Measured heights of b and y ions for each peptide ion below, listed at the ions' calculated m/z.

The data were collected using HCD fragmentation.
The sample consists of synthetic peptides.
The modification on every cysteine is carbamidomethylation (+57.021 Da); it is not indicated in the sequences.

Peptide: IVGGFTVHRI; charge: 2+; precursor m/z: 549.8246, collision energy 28
213.160 31 b2
270.181 4 b3
288.203 6 y2
327.203 2 b4
386.727 2 y6++
415.238 5 y7++
425.262 11 y3
443.748 49 y8++
474.271 1 b5
484.277 6 b9++
493.283 46 y9++
524.330 7 y4
625.378 16 y5
772.446 6 y6
811.446 2 b8
829.468 6 y7
886.489 100 y8
985.558 10 y9

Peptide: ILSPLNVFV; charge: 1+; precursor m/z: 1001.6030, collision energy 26
227.175 3 b2
265.155 9 y2
314.207 7 b3
411.260 12 b4
478.266 4 y4
524.344 11 b5
638.387 21 b6
688.403 79 y6
737.456 100 b7
775.435 36 y7
884.524 30 b8

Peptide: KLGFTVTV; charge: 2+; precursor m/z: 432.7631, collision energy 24
118.086 48 y1
219.134 93 y2
242.186 2 b2
318.202 1 y3
323.700 2 b6++
374.224 16 b7++
446.276 7 b4
547.324 15 b5
646.392 100 b6
747.440 59 b7

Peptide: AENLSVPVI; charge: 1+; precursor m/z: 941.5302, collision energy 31
201.087 31 b2
231.170 8 y2
315.130 100 b3
328.223 88 y3
427.292 16 y4
428.214 30 b4
515.246 17 b5
614.314 17 b6

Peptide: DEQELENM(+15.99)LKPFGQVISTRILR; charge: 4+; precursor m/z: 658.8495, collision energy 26
245.077 40 b2
373.135 18 b3
462.945 10 y12+++
502.178 18 b4
505.644 6 y13+++
571.854 1 y10++
592.350 4 y15+++
615.262 6 b5
630.365 25 y16+++
645.388 1 y11++
673.379 61 y17+++
693.914 53 y12++
711.073 79 y18+++
744.305 3 b6
754.088 100 y19+++
757.962 3 y13++
796.774 72 y20+++
814.504 3 y14++

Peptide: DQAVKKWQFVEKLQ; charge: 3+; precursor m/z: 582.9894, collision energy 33
147.076 69 y1
244.093 100 b2
260.160 27 y2
308.687 2 y5++
315.130 41 b3
382.221 1 y6++
388.255 12 y3
414.198 4 b4
428.737 2 b7++
492.767 1 b8++
517.298 13 y4
603.338 5 y9++
616.366 8 y5
667.385 10 y10++
670.388 4 b6
716.919 7 y11++
752.438 16 y12++
763.435 8 y6
800.946 3 b13++
856.468 1 b7
891.493 1 y7

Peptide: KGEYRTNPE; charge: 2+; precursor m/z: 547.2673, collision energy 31
186.124 5 b2
245.113 79 y2
315.166 6 b3
368.193 2 b6++
425.214 12 b7++
473.741 15 b8++
478.230 2 b4
616.305 5 y5
634.331 4 b5
779.368 20 y6
849.421 40 b7
908.411 17 y7
965.432 100 y8

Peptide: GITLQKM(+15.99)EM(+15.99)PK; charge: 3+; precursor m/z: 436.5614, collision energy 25
171.113 12 b2
244.166 4 y2
272.160 2 b3
391.201 2 y3
398.191 2 y6++
462.220 8 y7++
518.762 13 y8++
520.244 2 y4
532.759 2 b9++
569.286 100 y9++
667.279 3 y5
795.374 4 y6
923.432 3 y7